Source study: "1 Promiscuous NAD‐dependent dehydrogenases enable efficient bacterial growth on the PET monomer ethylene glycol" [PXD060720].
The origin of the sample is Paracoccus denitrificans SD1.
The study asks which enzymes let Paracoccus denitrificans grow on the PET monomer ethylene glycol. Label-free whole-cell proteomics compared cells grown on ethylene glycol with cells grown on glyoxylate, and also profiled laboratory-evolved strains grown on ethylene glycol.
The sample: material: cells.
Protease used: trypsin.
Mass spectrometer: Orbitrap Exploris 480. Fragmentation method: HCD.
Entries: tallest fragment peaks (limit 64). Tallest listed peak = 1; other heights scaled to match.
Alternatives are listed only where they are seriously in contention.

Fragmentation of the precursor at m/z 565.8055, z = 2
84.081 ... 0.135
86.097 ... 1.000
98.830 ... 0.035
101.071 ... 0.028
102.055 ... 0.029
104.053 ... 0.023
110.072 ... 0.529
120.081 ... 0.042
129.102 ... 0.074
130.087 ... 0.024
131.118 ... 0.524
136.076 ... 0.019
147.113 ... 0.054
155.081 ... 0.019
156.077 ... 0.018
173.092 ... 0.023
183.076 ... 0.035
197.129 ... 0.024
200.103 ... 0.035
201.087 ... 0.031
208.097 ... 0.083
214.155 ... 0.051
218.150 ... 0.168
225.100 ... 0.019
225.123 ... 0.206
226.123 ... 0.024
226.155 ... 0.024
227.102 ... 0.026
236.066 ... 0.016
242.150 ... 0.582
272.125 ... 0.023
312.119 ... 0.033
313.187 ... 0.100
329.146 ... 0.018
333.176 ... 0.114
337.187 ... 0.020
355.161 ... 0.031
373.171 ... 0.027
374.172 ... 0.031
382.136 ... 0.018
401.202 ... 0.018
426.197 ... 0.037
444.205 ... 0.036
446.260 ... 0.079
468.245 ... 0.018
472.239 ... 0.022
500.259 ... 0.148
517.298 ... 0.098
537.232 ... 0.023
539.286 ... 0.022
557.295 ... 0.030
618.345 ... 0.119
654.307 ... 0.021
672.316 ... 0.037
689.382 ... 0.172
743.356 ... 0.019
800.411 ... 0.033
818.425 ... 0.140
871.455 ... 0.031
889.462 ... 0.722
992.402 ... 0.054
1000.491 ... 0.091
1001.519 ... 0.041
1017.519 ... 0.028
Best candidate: LQAEATALDAK (firm)
Formula: C48H83N13O18
Theoretical neutral mass: 1129.5979 Da
Precursor mass error: -1.3 ppm
Intensity explained: 71%
Backbone bonds with an ion: 10 of 10
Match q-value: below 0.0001
From protein: Serine--tRNA ligase (serS, A1B4S2)
Assigned peaks: 84.08 immonium K-17 | 86.10 immonium L/I | 101.07 immonium Q | 102.06 immonium E | 129.10 y1-18 | 130.09 y1-17 | 147.11 y1 | 155.08 int(AT-18) | 173.09 int(AT) | 183.08 int(AE-18) | 200.10 int(QA) | 201.09 int(AE) | 214.16 a2 | 218.15 y2 | 225.12 b2-17 | 242.15 b2 | 272.13 int(AEA) | 313.19 b3 | 329.15 int(QAE) | 333.18 y3 | 373.17 int(AEAT) | 401.20 y8-17^2+ | 446.26 y4 | 500.26 y10-18^2+ | 517.30 y5 | 557.30 precursor-17^2+ | 618.35 y6 | 689.38 y7 | 800.41 y8-18 | 818.43 y8 | 871.46 y9-18 | 889.46 y9 | 1000.49 y10-17 | 1017.52 y10